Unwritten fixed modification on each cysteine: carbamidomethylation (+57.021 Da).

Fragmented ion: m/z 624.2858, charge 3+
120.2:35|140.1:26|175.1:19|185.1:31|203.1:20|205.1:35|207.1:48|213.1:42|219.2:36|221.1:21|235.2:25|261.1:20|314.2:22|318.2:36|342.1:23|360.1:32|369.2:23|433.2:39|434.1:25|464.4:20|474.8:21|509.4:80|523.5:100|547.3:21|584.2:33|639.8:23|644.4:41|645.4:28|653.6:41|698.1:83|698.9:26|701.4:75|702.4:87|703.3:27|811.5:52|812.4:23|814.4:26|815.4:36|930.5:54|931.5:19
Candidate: ETFVPPTNHTYPHMEA [toss-up, 60%]
Measured neutral mass: 1869.836 Da
Peak annotations:
ion	m/z
Imm-F	120.2
a2+	203.1
b2-H2O+	213.1
y2+	219.2
y5+	584.2
b11++	644.4
y12++	698.1

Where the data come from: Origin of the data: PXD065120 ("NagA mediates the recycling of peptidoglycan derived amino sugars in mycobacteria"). Derived from Mycolicibacterium smegmatis. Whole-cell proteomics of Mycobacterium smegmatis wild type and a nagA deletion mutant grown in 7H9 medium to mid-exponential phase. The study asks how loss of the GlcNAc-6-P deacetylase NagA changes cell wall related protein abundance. Sample conditions: material: whole cells; medium: Middlebrook 7H9; time: mid-exponential phase (OD600 0.8); genotype: nagA deletion mutant. Digestion protease: trypsin. Acquisition was done on Orbitrap Fusion. Fragment m/z values are accurate only to about 0.5.